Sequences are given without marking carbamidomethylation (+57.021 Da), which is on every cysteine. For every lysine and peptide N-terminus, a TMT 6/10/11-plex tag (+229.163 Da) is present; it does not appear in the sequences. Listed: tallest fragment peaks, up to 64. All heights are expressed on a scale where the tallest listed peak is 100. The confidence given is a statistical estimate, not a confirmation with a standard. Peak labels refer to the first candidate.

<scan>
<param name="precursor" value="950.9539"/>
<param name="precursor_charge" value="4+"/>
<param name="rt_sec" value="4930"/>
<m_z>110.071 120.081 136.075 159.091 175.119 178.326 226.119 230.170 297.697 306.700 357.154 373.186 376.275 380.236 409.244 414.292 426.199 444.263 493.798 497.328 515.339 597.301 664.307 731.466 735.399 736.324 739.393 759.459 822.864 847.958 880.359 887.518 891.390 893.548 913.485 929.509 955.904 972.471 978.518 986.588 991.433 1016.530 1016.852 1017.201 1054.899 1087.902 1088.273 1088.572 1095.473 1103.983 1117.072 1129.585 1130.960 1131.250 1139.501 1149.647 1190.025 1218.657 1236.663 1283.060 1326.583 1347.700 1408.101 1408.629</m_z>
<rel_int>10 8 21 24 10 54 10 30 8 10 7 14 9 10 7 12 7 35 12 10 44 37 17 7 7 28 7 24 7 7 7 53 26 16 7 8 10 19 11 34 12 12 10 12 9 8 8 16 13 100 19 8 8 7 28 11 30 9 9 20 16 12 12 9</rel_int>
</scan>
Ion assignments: {"175.119": "y1 +R", "597.301": "y5", "664.307": "y11 2+", "822.864": "y14 2+ +AMD", "891.390": "y15 2+ +H", "955.904": "y16 2+ +E", "991.433": "y17 2+ +A", "1103.983": "y19 2+ +PQ", "736.324": "y19 3+", "1139.501": "y20 2+ +A", "1190.025": "y21 2+ +T", "1283.060": "y22 2+ +W", "1326.583": "y23 2+ +S", "1408.101": "y24 2+ +Y", "414.292": "b2 +IA", "515.339": "b3 +T", "759.459": "b5 +PF", "887.518": "b6 +Q", "986.588": "b7 +V", "1149.647": "b8 +Y", "1095.473": "y19-NH3 2+", "497.328": "b3-H2O", "731.466": "a5", "226.119": "internal-PQ", "373.186": "internal-PFQ", "426.199": "internal-PQAE", "110.071": "imm H", "120.081": "imm F", "136.075": "imm Y", "159.091": "imm W", "230.170": "intact tag"}
Possible sequences: {"IATPFQVYSWTAPQAEHAMDCVRAEDAYTSR": "secure"}
Mass error: -1.6 ppm
Intensity explained: 63%
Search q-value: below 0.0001
From protein: Clustered mitochondria protein homolog (CLUH, O75153)
Species: Homo sapiens
Neutral mass: 3799.786 Da

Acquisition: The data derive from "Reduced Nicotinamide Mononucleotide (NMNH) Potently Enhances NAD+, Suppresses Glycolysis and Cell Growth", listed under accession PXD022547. The sample analysed here came from Homo sapiens. Sample conditions: material: cultured cells. Digestion: trypsin. Instrument = Orbitrap Fusion Lumos; fragmentation = HCD.